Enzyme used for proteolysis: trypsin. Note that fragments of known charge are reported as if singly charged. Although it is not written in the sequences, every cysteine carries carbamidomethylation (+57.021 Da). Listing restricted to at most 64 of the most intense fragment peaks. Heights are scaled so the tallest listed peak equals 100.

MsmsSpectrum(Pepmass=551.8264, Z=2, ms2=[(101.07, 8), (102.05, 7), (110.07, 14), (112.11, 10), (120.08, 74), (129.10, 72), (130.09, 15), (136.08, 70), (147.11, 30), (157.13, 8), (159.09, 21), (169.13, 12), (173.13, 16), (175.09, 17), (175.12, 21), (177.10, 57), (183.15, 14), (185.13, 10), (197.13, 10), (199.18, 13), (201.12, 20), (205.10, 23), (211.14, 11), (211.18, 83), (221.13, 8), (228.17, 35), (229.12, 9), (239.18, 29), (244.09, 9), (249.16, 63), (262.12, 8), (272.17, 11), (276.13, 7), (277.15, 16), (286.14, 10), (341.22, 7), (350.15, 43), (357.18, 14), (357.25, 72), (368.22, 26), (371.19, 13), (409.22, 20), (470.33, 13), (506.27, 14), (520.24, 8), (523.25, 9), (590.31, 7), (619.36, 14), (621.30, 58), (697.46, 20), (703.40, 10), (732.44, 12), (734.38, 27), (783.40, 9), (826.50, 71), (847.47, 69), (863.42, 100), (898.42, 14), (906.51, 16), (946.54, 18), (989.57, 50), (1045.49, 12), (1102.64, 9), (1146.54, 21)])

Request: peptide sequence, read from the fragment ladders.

Precursor (2+) at m/z 551.8264: neutral mass 1101.638 Da.

With water plus a proton (19.018) as the starting point, the y ladder from the C-terminus reads:
y1 147.11: +128.09 = K
y3 357.25: +210.14 = tentatively L/I + P, order unknown
y4 470.33: +113.08 = L/I
y6 697.46: +227.13 = tentatively A + R, or L/I + N, or Q + V, order unknown
y7 826.50: +129.04 = E
y8 989.57: +163.07 = Y
Delta mass, final y ion to intact peptide (MH+): 113.08 = L/I

From a start of one proton (1.007), the b ions read from the N-terminal end:
b2 277.15: +276.14 = tentatively L/I + Y, order unknown
b4 520.24: +243.09 = tentatively D + Q, or E + N, or G + W, order unknown

b 520.24 plus y 697.46 differs from the neutral mass plus two protons by 114.05 = N
b 520.24 plus y 470.33 differs from the neutral mass plus two protons by 113.08 = L/I

Combined: LYENLL<gap 210.14>K. These steps give only the mass of each gap. Each L may be isoleucine.

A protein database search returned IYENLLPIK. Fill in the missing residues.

PI accounts for the 210.14 gap (calc. 210.137).
Whole peptide: calculated 1101.643 Da, measured 1101.638.

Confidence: 0.99
Labelled peaks:
102.05  immonium E
129.10  y1-H2O
130.09  y1-NH3
136.08  immonium Y
147.11  y1
249.16  a2
277.15  b2
341.22  int. NLL
357.18  int. ENL
357.25  y3
470.33  y4
520.24  b4
697.46  y6
826.50  y7
989.57  y8
1102.64  prec